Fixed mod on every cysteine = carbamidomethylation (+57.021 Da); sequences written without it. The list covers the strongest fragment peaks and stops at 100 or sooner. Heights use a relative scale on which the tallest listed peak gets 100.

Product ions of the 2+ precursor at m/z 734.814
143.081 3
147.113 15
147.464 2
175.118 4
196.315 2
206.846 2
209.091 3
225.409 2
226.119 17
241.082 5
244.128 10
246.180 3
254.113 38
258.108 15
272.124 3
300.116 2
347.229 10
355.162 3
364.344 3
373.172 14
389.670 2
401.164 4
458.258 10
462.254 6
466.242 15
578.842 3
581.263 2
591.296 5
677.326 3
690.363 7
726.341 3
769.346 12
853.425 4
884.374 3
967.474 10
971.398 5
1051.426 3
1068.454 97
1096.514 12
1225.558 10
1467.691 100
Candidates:
  (ac)-TQEPSDTSDYQR (confidence 99%)
Mods: acetylation on the N-terminus; Formula: C59H89N17O27; Intensity explained: 49%; From protein: Uncharacterized protein C45G9.5 (C45G9.5, Q09278); Protein positions: 2-13; Protein's organism: Caenorhabditis elegans; Observed mass: 1467.613 Da; Stretches of unproven order: T1-Q2, T7-S8, Y10-Q11
Identified fragments: 175.118 = y1; 466.242 = y3; 581.263 = y4; 769.346 = y6; 884.374 = y7; 971.398 = y8; 1068.454 = y9; 272.124 = b2; 401.164 = b3; 1051.426 = y9-NH3; 254.113 = b2-H2O; 244.128 = a2; 373.172 = a3; 258.108 = int QE; 300.116 = int PSD; 355.162 = int QEP

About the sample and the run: Sample organism: Caenorhabditis elegans. Recorded for this sample: material: whole worm lysate, RNA bait pulldown; time: gravid adult; medium: NGM plates with E. coli HB101. The digest was prepared with trypsin. Run on Q Exactive. Processing: isotope clusters collapsed and converted to charge 1; other peaks left as measured.